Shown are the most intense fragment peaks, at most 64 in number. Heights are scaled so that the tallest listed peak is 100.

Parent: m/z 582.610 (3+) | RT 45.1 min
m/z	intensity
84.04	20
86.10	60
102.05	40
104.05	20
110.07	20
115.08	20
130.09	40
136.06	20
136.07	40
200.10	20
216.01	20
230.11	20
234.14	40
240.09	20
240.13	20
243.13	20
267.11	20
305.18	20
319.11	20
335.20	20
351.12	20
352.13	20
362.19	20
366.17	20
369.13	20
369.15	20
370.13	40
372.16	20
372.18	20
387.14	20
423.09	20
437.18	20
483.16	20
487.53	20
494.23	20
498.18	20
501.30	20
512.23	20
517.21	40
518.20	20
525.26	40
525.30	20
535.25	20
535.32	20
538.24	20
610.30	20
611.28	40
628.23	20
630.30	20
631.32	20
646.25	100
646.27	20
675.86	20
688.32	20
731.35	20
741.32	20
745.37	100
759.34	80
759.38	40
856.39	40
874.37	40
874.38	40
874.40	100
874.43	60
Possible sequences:
- MQQEEIIEGYYGASK | almost certain, 99%
Formula: C76H116N18O27S
Calculated mass: 1744.7978 Da
Cleavages seen: 8 of 14
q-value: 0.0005
Protein match: Fumarate reductase cytochrome b subunit (frdC, O06912)
Observed mass: 1744.808 Da
Assignments: Imm-L/I 86.10, Imm-M 104.05, y1-NH3 130.09, y2 234.14, y3 305.18, int EEI 372.18, y9++ 494.23, b4 517.21, y5 525.26, b5-H2O 628.23, b5 646.25, y6 688.32, b6-H2O 741.32, b6 759.34, y8-H2O 856.39, y8 874.40

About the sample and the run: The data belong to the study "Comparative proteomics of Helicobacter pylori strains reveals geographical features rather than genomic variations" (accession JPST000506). Protein digestion was performed with trypsin.